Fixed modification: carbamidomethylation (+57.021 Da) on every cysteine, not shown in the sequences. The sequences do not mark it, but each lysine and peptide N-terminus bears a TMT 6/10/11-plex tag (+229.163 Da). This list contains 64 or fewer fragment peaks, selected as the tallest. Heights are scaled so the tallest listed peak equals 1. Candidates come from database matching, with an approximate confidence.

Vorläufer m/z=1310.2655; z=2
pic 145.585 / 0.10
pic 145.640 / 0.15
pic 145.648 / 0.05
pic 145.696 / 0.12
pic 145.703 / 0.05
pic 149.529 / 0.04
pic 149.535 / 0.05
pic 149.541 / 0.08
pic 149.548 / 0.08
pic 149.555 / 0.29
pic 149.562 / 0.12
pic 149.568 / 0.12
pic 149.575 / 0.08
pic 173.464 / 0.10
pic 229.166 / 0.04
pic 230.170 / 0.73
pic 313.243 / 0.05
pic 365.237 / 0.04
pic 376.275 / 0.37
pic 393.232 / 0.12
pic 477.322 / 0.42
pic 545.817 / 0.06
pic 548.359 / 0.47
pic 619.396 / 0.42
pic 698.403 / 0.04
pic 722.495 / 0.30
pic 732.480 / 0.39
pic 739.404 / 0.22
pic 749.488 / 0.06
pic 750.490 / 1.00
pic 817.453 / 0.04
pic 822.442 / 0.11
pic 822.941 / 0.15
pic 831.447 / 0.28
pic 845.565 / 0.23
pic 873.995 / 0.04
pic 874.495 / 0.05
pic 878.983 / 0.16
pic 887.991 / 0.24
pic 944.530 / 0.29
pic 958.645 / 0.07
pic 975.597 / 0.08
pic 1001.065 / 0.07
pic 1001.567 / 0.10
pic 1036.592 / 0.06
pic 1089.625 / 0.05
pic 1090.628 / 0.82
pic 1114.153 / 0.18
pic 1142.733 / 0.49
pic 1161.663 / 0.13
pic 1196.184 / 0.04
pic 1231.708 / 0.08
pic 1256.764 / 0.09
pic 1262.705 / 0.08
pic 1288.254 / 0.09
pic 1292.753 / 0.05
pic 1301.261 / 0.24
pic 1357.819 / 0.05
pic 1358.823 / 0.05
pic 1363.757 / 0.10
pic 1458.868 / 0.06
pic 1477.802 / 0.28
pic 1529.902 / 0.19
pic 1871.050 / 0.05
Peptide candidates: {"YKPQDATTNPSLILAATK": "near certain"}
Molecular formula: C110[13C]12H202N25[15N]3O34
Explained intensity: 81%
Bond coverage: 15 of 17
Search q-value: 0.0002
Protein: Transaldolase (CTHT_0013420, G0S1F6)
Observed mass: 2618.516 Da
Residues whose order the peaks leave open: P3-Q4, P10-S11
Peak assignments: {"376.275": "y1", "477.322": "y2", "548.359": "y3", "619.396": "y4", "732.480": "y5", "845.565": "y6", "958.645": "y7", "1142.733": "y9", "1256.764": "y10", "1357.819": "y11", "1458.868": "y12", "1529.902": "y13", "1114.153": "y17(2+)", "393.232": "b1", "750.490": "b2", "975.597": "b4", "1090.628": "b5", "1161.663": "b6", "1262.705": "b7", "1363.757": "b8", "1477.802": "b9", "739.404": "b9(2+)", "831.447": "b11(2+)", "887.991": "b12(2+)", "944.530": "b13(2+)", "1001.065": "b14(2+)", "1036.592": "b15(2+)", "822.442": "b11-H2O(2+)", "822.941": "b11-NH3(2+)", "878.983": "b12-H2O(2+)", "365.237": "a1", "722.495": "a2", "1301.261": "precursor-H2O(2+)", "698.403": "internal-KPQD", "230.170": "intact tag", "1001.567": "b14(2+) M+1", "1358.823": "y11 M+1"}

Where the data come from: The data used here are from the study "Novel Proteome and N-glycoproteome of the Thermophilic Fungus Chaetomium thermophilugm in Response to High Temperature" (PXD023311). Sampled organism(s): Thermochaetoides thermophila. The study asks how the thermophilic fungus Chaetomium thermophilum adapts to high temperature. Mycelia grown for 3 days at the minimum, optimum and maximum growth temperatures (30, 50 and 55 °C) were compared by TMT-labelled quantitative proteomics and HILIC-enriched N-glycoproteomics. Sample details: strain: CGMCC 3.17990; material: mycelium; medium: CCM medium; time: 3 days growth; temperature: 30, 50 and 55 °C mixed in one TMT set; fraction: 3. The digesting enzyme was trypsin. The measurements used Q Exactive Plus as the mass spectrometer and HCD for fragmentation.